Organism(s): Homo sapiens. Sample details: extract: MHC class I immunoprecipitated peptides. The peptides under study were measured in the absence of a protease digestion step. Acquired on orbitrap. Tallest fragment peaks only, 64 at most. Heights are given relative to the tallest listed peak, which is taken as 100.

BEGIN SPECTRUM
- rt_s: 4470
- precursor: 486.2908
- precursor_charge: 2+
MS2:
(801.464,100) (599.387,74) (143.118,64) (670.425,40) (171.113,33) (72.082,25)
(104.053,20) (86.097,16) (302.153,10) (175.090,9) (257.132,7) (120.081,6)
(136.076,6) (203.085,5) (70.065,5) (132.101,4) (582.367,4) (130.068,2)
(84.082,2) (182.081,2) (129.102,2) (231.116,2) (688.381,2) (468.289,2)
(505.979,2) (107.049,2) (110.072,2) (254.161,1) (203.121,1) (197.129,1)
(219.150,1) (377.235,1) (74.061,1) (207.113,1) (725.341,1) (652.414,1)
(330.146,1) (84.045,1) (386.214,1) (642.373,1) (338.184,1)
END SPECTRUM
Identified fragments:
70.07 → imm(P)
72.08 → imm(V)
74.06 → imm(T)
86.10 → imm(L/I)
104.05 → imm(M)
132.10 → y1
143.12 → a2
171.11 → b2
175.09 → int MA-CO
203.09 → int MA
203.12 → int VM-CO
231.12 → int VM
254.16 → int PR
302.15 → b3
468.29 → int PRTL
599.39 → y5
652.41 → y6-H2O
670.43 → y6
801.46 → y7
Proposed peptides:
* AVMAPRTLL | 99%
Bonds covered: 4 of 8; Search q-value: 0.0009; Source protein: HLA class I histocompatibility antigen, A alpha chain (HLA-A, P04439); Location: 2-10; Organism: Homo sapiens; Order taken from the database: A1-V2, P5-L8